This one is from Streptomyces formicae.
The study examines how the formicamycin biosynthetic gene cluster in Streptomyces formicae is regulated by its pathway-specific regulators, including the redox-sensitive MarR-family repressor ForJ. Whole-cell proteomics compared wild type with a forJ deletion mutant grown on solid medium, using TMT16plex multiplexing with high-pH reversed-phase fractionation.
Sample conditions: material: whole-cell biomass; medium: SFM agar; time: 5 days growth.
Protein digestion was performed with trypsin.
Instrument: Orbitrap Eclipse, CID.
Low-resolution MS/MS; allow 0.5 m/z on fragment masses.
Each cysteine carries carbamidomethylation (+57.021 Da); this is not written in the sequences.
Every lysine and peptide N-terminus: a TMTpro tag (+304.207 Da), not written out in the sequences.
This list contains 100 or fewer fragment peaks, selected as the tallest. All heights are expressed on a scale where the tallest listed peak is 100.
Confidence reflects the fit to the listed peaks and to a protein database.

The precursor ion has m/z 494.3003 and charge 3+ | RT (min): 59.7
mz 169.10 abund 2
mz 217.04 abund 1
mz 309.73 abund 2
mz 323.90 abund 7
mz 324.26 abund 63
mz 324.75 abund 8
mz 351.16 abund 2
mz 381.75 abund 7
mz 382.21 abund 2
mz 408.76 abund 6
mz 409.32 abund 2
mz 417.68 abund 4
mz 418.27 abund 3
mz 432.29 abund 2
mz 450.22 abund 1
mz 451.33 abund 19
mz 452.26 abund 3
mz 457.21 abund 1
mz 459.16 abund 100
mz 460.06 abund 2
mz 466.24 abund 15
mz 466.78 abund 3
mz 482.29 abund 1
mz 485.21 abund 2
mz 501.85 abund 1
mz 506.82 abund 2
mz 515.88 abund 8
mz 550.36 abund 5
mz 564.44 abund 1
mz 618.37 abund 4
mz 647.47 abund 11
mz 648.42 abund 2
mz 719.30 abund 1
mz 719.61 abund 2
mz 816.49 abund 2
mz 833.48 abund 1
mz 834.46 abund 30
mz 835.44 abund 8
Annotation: 451.33 y(1) | 550.36 y(2) | 647.47 y(3) | 324.26 y(3)^2 | 381.75 y(4)^2 | 432.29 y(5)^2 | 418.27 b(1) | 618.37 b(3) | 309.73 b(3)^2 | 834.46 b(5) | 417.68 b(5)^2 | 466.24 b(6)^2 | 515.88 b(7)^2 | 408.76 b(5)-H2O^2 | 452.26 y(1) isotope | 648.42 y(3) isotope | 835.44 b(5) isotope
Interpretation: IAETDPVK (firm, 99%)
Monoisotopic mass: 1479.8794 Da
Error: -0.2 ppm
Bond coverage: 6 of 7
Observed mass: 1479.879 Da
Specificity: one end was not made by the enzyme
Residues whose order the peaks leave open: A2-E3